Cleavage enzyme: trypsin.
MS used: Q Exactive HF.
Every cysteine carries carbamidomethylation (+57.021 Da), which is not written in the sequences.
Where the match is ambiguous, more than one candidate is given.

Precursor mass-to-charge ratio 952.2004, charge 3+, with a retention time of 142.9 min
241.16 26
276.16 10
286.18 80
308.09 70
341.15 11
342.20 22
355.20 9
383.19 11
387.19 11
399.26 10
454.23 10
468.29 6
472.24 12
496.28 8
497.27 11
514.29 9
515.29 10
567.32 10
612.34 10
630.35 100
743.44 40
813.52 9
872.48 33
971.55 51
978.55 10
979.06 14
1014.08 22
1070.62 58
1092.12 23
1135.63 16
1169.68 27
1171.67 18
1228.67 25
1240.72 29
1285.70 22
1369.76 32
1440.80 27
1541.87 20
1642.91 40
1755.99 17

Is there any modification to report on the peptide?
Modifications to report: none.

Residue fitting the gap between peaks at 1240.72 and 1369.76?
The gap is 129.04, which matches glutamate (E), residue mass 129.04.

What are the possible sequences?
TALLDASGVASLLTTAEAVVVELPKEEK (prob. 99%)

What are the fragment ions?
276.16 y2, 286.18 b3, 342.20 internal LLD, 355.20 internal PKE, 387.19 y3-H2O, 399.26 b4, 468.29 internal ELPK, 496.28 b5-H2O, 514.29 b5, 515.29 y4-H2O, 567.32 b6-H2O, 612.34 y5-H2O, 630.35 y5, 743.44 y6, 872.48 y7, 971.55 y8, 978.55 y18++, 979.06 y18++ isotope, 1014.08 y19++, 1070.62 y9, 1092.12 y21++, 1135.63 y22++, 1169.68 y10, 1228.67 y24++, 1240.72 y11, 1369.76 y12, 1440.80 y13, 1541.87 y14, 1642.91 y15, 1755.99 y16

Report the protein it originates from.
Heat shock protein 60 (8050439, B7PEV0, Ixodes scapularis), residues 525 to 552.